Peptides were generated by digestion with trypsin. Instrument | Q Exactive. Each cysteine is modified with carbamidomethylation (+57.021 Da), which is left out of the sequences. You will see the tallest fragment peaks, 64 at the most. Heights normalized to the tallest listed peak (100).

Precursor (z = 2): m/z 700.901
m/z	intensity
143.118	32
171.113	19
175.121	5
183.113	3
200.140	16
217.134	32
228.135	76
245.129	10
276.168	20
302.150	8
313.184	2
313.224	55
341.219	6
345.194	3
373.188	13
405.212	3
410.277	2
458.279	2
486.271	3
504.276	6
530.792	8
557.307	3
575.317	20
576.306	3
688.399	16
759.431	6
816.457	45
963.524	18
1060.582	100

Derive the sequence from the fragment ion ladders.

Precursor at m/z 700.901 and 2+, hence neutral mass 1399.787 Da.

We read the y series from the C-terminus, starting from water plus a proton (19.018):
y1 175.121: +156.103 = R
y2 276.168: +101.047 = T
y3 405.212: +129.044 = E
y4 504.276: +99.064 = V
y5 575.317: +71.041 = A
y6 688.399: +113.082 = L/I
y7 759.431: +71.032 = A
y8 816.457: +57.026 = G
y9 963.524: +147.067 = F
y10 1060.582: +97.058 = P
Gap from the last y ion to MH+: 340.21 = an unassigned stretch

Reading the b ions from the N-terminus, with a proton (1.007) as the start:
b2 171.113: +170.106 = a gap that could be A + V, or G + L/I
b3 228.135: +57.022 = G
b4 341.219: +113.084 = L/I

Combined: [170.106]GLPFGALAVETR. These steps give only the mass of each gap. Read L as L or I.

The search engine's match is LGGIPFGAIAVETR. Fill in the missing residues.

- LG: calculated 170.106, observed 170.106
Its calculated mass is 1399.782 Da, and the precursor gives 1399.787.

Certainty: confident
Labelled peaks:
ion	m/z
a_2	143.118
b_2	171.113
y_1	175.121
a_3	200.140
int PF-CO	217.134
b_3	228.135
int PF	245.129
y_2	276.168
int PFG	302.150
a_4	313.224
b_4	341.219
int PFGA	373.188
y_3	405.212
y_4-H2O	486.271
y_4	504.276
y_10++	530.792
y_5-H2O	557.307
y_5	575.317
y_6	688.399
y_7	759.431
y_8	816.457
y_9	963.524
y_10	1060.582